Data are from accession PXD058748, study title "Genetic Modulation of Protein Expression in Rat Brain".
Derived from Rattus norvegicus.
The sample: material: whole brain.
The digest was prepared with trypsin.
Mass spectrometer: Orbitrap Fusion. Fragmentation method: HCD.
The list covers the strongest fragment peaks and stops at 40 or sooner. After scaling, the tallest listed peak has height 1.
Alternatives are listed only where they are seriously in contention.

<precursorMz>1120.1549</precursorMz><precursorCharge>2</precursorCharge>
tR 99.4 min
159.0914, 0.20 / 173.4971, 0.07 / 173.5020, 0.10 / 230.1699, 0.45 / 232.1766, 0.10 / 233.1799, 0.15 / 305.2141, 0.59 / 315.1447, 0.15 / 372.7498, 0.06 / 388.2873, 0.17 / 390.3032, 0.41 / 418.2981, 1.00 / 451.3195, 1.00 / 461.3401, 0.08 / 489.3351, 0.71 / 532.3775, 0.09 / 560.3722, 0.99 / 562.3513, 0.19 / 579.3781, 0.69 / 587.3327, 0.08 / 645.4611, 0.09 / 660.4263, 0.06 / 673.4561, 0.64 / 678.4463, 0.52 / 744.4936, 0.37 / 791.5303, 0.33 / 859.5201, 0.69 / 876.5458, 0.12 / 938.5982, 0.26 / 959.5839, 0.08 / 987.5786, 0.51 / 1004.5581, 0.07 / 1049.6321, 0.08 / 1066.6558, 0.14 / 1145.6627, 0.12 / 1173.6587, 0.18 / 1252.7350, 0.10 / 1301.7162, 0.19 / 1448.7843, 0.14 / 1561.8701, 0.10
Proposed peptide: (tmtpro)-LAALADQWQFLVQK(tmtpro) [confident, 99%]
Monoisotopic mass: 2238.3022 Da | Order taken from the database: none
Fragment matches:
159.0914 imm. W
305.2141 intact tag
315.1447 internal QW
390.3032 a_1+
418.2981 b_1+
451.3195 y_1+
461.3401 a_2+
489.3351 b_2+
532.3775 a_3+
560.3722 b_3+
562.3513 y_2-NH3+
579.3781 y_2+
645.4611 a_4+
673.4561 b_4+
678.4463 y_3+
744.4936 b_5+
791.5303 y_4+
859.5201 b_6+
938.5982 y_5+
959.5839 a_7+
987.5786 b_7+
1049.6321 y_6-NH3+
1066.6558 y_6+
1145.6627 a_8+
1173.6587 b_8+
1252.7350 y_7+
1301.7162 b_9+
1448.7843 b_10+
1561.8701 b_11+